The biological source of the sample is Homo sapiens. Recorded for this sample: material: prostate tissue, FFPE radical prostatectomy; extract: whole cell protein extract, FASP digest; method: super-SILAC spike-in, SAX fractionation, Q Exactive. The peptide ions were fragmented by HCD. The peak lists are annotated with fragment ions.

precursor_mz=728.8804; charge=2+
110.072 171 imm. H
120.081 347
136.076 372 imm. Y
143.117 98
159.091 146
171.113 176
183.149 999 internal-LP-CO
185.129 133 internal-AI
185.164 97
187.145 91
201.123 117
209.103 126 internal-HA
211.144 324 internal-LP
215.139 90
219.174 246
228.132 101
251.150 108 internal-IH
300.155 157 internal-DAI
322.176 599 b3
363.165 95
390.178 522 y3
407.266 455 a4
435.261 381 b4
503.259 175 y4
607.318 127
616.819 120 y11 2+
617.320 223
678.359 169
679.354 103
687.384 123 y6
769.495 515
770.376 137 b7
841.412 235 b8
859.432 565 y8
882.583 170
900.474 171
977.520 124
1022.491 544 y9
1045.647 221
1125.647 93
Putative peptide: (-17.03)-QLPIYGDAIIHAY
Reliability: 99%
PTMs: cyclisation to pyroglutamate on the N-terminus | Molecular formula: C70H101N15O19 | Precursor error: +4.4 ppm | Explained intensity: 64% | Taxon: Homo sapiens | Residues the ladder does not order: Q1-L2, G6-D7, H11-Y13